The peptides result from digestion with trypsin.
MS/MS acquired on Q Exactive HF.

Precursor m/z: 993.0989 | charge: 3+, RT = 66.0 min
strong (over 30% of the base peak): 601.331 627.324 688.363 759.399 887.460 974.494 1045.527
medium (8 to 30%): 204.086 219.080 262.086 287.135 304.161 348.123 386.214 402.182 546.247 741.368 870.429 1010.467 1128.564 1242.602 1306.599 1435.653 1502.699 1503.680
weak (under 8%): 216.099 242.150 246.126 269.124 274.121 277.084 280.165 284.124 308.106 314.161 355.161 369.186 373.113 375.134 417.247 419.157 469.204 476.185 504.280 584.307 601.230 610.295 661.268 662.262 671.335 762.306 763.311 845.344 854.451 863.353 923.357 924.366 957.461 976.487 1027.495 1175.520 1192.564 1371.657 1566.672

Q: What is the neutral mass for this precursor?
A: Neutral mass = 3 × (m/z − 1.00728) = 2976.275 Da.

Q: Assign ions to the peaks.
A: 304.161 (y2), 417.247 (y3), 504.280 (y4), 601.331 (y5), 688.363 (y6), 759.399 (y7), 887.460 (y8), 974.494 (y9), 1045.527 (y10), 1192.564 (y11), 1306.599 (y12), 1435.653 (y13), 1566.672 (y14), 219.080 (b2), 348.123 (b3), 419.157 (b4), 476.185 (b5), 661.268 (b7), 762.306 (b8), 863.353 (b9), 287.135 (y2-NH3), 584.307 (y5-NH3), 671.335 (y6-NH3), 870.429 (y8-NH3), 957.461 (y9-NH3), 1128.564 (y11-CH4SO), 1175.520 (y11-NH3), 1242.602 (y12-CH4SO), 1371.657 (y13-CH4SO), 1502.699 (y14-CH4SO), 284.124 (b3-CH4SO), 355.161 (b4-CH4SO), 469.204 (b6-CH4SO), 845.344 (b9-H2O), 216.099 (int. SQ), 242.150 (int. LQ), 246.126 (int. C(+57.02)L-CO), 262.086 (int. NM(+15.99)), 274.121 (int. C(+57.02)L), 277.084 (int. M(+15.99)E), 308.106 (int. FC(+57.02)), 375.134 (int. MEN), 402.182 (int. C(+57.02)LQ)

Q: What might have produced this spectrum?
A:
1) AM(+15.99)EAGGQTTFC(+57.02)LQMENM(+15.99)ASQASPSIER (99%)

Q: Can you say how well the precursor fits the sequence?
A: The calculated m/z equals 993.0980; accordingly, the error equals +0.9 ppm.

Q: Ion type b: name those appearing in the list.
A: b2, b3, b4, b5, b7, b8 and b9.